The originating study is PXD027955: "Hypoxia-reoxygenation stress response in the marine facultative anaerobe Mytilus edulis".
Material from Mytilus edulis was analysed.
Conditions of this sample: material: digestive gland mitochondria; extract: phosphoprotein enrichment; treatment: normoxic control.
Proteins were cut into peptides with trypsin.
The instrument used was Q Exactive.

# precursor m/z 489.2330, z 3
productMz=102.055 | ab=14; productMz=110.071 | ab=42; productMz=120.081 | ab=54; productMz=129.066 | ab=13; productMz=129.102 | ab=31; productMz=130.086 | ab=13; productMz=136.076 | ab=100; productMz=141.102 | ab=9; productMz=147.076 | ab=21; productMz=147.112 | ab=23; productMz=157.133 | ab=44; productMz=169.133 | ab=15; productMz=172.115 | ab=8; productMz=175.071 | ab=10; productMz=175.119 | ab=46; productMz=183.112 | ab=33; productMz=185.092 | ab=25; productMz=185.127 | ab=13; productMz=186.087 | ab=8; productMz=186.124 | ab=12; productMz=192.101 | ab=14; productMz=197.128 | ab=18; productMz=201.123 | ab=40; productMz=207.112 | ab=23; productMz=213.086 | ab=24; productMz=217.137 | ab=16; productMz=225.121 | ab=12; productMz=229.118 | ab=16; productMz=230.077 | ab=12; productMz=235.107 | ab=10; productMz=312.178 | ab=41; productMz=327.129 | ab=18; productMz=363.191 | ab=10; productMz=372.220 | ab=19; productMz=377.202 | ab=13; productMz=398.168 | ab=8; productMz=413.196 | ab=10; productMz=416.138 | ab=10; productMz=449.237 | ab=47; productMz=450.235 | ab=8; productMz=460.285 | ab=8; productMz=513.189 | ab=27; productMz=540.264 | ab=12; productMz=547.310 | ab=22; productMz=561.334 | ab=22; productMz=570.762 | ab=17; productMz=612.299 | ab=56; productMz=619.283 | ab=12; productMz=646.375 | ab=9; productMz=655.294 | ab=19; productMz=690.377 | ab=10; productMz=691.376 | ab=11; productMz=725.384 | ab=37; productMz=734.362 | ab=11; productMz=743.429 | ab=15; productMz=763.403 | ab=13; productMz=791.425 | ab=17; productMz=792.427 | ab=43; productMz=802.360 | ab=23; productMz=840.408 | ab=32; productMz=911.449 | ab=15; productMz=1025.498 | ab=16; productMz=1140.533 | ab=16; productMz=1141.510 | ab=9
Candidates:
1. LDPDNADIYHHR: very strong
PTMs: none
Calculated monoisotopic mass: 1464.6746 Da
Bond coverage: 10 of 11
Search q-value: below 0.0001
Residues the ladder does not order: L1-D2
Ions assigned:
110.071  imm H
136.076  imm Y
175.119  y1
185.092  int DP-28
186.087  int NA
201.123  a2
213.086  int DP
225.121  y3(2+)
229.118  b2
230.077  int DN
312.178  y2
327.129  int PDN
363.191  y5(2+)
398.168  int PDNA
413.196  y10(3+)
416.138  int DNAD
449.237  y3
570.762  y9(2+)
612.299  y4
619.283  y10(2+)
725.384  y5
840.408  y6
911.449  y7
1025.498  y8